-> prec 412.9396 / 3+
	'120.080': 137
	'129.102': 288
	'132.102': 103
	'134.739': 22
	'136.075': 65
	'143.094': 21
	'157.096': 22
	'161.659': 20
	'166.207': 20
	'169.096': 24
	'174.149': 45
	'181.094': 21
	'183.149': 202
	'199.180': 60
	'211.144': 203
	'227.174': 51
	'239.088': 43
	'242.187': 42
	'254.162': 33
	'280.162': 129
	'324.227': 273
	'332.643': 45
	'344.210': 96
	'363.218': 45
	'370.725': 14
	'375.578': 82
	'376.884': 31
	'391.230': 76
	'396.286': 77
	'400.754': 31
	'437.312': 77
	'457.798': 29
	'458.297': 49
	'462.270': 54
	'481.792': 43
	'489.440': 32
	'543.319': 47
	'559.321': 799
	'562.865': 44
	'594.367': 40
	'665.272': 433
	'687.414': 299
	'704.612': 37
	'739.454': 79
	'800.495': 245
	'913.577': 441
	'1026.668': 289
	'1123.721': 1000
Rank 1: LPILIKPSRSL, 0.99
Mods: none
Elemental formula: C58H105N15O14
Mass error: +0.3 ppm
Explained intensity: 69%
Backbone bonds with an ion: 8 of 10
Measured neutral mass: 1235.797 Da
Residues whose order the peaks leave open: S8-S10
Fragment ions:
mz,ion
1123.721,y10+
559.321,y5+
913.577,y8+
687.414,y6+
1026.668,y9+
324.227,b3+
800.495,y7+
211.144,b2+
183.149,a2+
280.162,y5++
132.102,y1+
344.210,y6++
437.312,b4+
199.180,internal IL-CO
462.270,y4+
227.174,internal IL
242.187,internal IK
400.754,y7++

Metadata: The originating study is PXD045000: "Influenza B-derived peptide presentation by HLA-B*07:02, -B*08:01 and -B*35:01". Species: Homo sapiens. Sample details: strain: C1R.B*07:02; material: B-lymphoblastoid cells; genotype: transfected with HLA-B*07:02; treatment: uninfected; extract: HLA class I peptides immunopurified with W6/32 antibody; fraction: pool 3. These peptides were analyzed without prior protease digestion. The instrument used was Q Exactive.